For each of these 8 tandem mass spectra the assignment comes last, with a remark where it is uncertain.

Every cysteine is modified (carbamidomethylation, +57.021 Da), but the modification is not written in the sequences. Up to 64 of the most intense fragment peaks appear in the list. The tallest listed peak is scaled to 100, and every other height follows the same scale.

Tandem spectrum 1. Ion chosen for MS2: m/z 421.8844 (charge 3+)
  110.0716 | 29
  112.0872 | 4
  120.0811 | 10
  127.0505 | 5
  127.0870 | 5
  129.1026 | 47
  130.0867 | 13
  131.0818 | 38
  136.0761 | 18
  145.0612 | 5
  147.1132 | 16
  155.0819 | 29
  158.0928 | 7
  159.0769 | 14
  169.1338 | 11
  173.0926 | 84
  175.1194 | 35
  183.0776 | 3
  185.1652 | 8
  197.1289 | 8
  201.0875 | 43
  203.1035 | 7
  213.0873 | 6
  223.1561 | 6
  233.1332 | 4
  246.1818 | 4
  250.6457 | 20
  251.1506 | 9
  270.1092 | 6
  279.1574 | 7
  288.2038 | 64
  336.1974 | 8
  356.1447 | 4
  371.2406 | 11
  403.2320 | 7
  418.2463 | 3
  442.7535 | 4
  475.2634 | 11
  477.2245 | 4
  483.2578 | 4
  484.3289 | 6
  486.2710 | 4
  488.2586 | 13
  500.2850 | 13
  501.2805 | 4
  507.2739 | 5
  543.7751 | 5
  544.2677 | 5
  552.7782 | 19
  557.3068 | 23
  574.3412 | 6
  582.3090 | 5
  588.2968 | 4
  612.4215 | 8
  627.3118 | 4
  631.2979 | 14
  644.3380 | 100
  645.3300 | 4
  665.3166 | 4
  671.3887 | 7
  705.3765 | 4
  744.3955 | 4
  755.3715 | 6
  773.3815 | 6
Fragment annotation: 112.0872 [immonium R-NH3] | 158.0928 [y1-NH3] | 175.1194 [y1] | 197.1289 [b2-CH4SO] | 233.1332 [a2] | 250.6457 [y4++] | 270.1092 [internal GPD] | 279.1574 [y5++] | 288.2038 [y2] | 403.2320 [y3] | 483.2578 [y4-NH3] | 500.2850 [y4] | 557.3068 [y5] | 627.3118 [y6-NH3] | 644.3380 [y6] | 755.3715 [y7-H2O] | 773.3815 [y7]
Proposed peptides:
- M(ox)IRAESGPDLR picked at isotope +3	0.90
Calculated monoisotopic mass: 1259.6292 Da | Protein match: Desmoplakin (DSP, P15924)

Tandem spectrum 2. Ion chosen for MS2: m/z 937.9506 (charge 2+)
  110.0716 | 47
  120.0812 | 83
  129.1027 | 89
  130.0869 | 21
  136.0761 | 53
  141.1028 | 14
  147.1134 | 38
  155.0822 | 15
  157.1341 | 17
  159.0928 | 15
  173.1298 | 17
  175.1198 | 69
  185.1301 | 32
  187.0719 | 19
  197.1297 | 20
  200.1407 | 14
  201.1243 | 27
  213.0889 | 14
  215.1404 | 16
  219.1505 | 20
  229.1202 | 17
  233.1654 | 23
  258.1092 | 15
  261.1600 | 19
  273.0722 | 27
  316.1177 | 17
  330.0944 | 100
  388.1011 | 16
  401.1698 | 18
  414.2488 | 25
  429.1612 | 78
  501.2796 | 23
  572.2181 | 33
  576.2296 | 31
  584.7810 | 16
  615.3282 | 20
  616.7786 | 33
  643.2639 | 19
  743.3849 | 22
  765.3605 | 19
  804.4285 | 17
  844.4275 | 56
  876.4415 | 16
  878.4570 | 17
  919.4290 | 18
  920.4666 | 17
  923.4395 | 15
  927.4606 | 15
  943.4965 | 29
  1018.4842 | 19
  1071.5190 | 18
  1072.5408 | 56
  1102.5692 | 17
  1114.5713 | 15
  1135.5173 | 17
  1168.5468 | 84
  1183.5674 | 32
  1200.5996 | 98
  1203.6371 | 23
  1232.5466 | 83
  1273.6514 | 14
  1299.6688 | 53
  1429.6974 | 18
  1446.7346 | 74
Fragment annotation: 120.0812 [immonium F] | 173.1298 [internal VT-CO] | 175.1198 [y1] | 201.1243 [internal VT] | 229.1202 [internal EV] | 258.1092 [internal QE] | 273.0722 [b2] | 330.0944 [b3] | 401.1698 [a4] | 414.2488 [y4] | 429.1612 [b4] | 501.2796 [y5] | 576.2296 [b5] | 615.3282 [y6] | 743.3849 [y7] | 844.4275 [y8] | 943.4965 [y9] | 1072.5408 [y10] | 1183.5674 [y11-NH3] | 1200.5996 [y11] | 1299.6688 [y12] | 1429.6974 [y13-NH3] | 1446.7346 [y13]
Proposed peptides:
- (ac)-DDGVFVQEVTQNSPAAR	0.85
Calculated monoisotopic mass: 1873.8806 Da | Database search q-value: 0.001 | Protein match: Neuroblast differentiation-associated protein AHNAK (AHNAK, Q09666)

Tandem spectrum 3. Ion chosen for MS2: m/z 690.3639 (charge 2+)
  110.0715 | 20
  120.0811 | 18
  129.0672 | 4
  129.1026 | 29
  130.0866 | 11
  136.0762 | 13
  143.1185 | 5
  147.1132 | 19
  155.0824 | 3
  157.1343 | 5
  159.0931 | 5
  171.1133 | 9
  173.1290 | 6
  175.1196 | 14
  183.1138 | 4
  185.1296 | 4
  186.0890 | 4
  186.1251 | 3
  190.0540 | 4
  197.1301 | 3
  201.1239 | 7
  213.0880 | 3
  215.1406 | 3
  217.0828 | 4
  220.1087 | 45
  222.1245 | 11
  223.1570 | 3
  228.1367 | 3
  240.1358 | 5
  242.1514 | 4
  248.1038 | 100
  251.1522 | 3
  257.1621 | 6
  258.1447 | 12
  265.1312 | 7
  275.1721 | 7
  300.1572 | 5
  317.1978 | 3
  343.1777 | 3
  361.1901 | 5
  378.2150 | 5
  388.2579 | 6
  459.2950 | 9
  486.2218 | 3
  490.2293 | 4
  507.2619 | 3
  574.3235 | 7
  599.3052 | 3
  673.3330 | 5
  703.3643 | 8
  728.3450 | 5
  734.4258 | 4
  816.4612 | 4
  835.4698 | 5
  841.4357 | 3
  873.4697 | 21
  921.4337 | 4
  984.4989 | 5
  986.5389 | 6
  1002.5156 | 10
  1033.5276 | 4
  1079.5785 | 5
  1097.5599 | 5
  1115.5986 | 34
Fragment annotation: -
Proposed peptides: unknown

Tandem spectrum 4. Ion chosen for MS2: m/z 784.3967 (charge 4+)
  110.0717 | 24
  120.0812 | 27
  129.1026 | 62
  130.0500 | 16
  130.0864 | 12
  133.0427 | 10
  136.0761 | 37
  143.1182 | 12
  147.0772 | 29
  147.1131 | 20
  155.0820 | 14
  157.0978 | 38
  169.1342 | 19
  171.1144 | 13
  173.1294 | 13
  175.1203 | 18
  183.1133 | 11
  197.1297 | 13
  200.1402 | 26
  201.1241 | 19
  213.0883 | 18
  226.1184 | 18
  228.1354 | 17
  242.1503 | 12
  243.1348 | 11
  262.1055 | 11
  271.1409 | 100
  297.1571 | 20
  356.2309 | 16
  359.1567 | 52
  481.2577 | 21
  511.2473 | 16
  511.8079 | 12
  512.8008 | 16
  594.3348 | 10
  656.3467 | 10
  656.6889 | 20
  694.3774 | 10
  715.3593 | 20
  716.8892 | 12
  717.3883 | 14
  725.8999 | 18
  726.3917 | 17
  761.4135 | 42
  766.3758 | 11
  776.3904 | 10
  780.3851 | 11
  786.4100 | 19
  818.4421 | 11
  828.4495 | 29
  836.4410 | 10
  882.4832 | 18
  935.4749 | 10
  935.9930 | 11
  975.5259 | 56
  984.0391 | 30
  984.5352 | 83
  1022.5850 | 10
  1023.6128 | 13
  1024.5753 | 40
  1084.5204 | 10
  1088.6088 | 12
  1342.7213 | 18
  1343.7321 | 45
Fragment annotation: 110.0717 [immonium H] | 130.0500 [y1-NH3] | 133.0427 [immonium C(cam)] | 147.0772 [y1] | 200.1402 [a2] | 228.1354 [b2] | 262.1055 [y2] | 359.1567 [y3] | 512.8008 [b9++] | 715.3593 [b6] | 716.8892 [b13-H2O++] | 717.3883 [b13-NH3++] | 725.8999 [b13++] | 761.4135 [b14++] | 828.4495 [b7] | 882.4832 [b16++] | 1024.5753 [b9]
Proposed peptides:
- NIHVNHIPVPVTEALEVQGPVSLN(deam)GCPDQ	0.85
Calculated monoisotopic mass: 3133.5502 Da | Protein match: Laminin subunit alpha-3 (LAMA3, Q16787)

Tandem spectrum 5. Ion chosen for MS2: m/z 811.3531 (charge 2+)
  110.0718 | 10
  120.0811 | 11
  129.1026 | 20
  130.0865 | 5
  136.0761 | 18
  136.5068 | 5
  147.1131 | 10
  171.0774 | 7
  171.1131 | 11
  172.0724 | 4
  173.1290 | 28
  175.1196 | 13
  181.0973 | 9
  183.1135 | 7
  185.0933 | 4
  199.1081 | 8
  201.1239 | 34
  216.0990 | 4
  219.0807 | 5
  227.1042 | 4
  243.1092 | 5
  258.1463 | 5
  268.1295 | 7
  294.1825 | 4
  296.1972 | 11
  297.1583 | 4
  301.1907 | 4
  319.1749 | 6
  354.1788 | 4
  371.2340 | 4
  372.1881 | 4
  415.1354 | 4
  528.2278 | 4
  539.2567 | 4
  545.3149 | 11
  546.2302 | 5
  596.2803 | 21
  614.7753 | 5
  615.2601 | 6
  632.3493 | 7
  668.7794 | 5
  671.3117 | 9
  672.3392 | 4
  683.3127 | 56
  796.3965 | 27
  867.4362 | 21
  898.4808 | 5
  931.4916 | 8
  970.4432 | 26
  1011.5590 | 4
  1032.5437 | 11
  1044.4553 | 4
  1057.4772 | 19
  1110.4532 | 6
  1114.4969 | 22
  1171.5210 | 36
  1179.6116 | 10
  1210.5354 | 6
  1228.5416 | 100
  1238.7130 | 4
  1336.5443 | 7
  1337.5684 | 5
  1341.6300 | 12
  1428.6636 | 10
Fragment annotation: 120.0811 [immonium F] | 129.1026 [y1-H2O] | 130.0865 [y1-NH3] | 136.0761 [immonium Y] | 147.1131 [y1] | 171.1131 [a2] | 181.0973 [b2-H2O] | 199.1081 [b2] | 258.1463 [a3] | 268.1295 [b3-H2O] | 294.1825 [y2] | 668.7794 [y10++] | 672.3392 [y5] | 1110.4532 [y8] | 1336.5443 [y10]
Proposed peptides:
- PTSPECDYSQYFK	0.75

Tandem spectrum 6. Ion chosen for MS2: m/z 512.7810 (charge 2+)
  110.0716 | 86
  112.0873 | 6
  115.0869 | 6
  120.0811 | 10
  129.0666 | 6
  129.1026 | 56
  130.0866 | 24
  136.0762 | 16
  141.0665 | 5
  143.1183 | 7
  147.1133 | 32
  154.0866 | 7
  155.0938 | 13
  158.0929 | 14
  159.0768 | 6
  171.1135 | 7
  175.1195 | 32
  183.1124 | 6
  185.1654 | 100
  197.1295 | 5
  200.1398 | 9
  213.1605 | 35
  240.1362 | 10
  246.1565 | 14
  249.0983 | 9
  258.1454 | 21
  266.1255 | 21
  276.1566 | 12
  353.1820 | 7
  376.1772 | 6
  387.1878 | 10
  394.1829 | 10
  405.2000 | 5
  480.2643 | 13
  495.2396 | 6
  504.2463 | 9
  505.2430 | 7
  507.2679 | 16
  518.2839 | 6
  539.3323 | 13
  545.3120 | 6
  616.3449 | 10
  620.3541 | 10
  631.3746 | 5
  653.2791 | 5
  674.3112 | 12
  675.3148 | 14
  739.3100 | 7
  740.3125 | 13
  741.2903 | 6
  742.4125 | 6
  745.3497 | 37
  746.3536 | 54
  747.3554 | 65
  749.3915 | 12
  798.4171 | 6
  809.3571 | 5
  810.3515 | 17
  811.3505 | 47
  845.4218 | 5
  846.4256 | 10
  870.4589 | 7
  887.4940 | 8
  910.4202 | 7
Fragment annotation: 110.0716 [immonium H] | 112.0873 [immonium R-NH3] | 129.1026 [y1-H2O] | 130.0866 [y1-NH3] | 147.1133 [y1] | 249.0983 [b2-NH3] | 266.1255 [b2] | 480.2643 [b4] | 545.3120 [y4] | 742.4125 [y6-NH3] | 870.4589 [y7-NH3] | 887.4940 [y7]
Proposed peptides:
- HQTLP(ox)ERK	0.55

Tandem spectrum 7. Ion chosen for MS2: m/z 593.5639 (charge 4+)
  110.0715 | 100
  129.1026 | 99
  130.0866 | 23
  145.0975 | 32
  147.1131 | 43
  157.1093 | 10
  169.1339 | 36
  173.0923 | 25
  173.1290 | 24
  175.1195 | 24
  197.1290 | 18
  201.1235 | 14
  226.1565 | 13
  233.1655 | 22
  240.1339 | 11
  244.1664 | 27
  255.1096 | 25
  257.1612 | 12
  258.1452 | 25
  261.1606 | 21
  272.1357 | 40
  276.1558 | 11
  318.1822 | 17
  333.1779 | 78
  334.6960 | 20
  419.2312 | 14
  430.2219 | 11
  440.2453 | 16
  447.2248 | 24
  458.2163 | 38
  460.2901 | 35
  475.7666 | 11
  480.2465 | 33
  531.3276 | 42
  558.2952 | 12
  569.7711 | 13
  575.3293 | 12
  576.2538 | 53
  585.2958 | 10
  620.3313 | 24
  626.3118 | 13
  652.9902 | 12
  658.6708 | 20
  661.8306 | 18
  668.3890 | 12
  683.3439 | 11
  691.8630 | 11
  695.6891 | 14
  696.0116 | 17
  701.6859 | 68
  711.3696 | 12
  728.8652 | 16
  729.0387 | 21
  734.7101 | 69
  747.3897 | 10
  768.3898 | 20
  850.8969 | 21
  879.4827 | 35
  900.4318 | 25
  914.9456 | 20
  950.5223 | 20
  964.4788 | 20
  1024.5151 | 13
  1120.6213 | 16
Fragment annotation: -
Proposed peptides: unassigned

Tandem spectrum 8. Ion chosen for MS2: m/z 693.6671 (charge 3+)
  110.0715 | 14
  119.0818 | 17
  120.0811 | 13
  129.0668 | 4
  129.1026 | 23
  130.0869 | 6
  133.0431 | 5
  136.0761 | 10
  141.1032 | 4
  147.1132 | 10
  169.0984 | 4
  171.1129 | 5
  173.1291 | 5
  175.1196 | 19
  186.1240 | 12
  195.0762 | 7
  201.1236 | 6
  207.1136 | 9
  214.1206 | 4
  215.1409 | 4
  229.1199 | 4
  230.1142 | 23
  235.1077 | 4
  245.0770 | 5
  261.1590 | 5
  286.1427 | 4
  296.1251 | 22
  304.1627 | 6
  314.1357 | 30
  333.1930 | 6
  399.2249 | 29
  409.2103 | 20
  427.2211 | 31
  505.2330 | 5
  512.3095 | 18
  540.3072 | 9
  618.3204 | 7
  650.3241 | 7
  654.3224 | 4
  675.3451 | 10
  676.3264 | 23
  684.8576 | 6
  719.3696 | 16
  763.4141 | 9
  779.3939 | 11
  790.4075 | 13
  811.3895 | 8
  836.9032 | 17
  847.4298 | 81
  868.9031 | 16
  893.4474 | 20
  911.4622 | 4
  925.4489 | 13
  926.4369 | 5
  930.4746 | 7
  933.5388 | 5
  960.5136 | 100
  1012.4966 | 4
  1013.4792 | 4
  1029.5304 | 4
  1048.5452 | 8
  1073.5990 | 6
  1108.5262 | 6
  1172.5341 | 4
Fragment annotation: 175.1196 [y1] | 230.1142 [b2] | 304.1627 [y2] | 779.3939 [y13-CH4SO++] | 811.3895 [y13++] | 836.9032 [y14-CH4SO++] | 868.9031 [y14++] | 893.4474 [y15-CH4SO++] | 925.4489 [y15++]
Proposed peptides:
- TQIN(deam)SQLRPM(ox)MSELEER	0.55

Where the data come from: Sample organism: Homo sapiens. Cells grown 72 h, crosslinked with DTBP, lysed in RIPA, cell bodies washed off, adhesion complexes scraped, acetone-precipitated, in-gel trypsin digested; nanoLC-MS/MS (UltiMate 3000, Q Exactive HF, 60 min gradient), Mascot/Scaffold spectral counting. Experimental condition: material: integrin adhesion complexes from keratinocytes; time: 72 h culture; extract: DTBP-crosslinked integrin adhesion complex isolation, in-gel trypsin digestion. The protease here was trypsin. Which instrument? Q Exactive HF.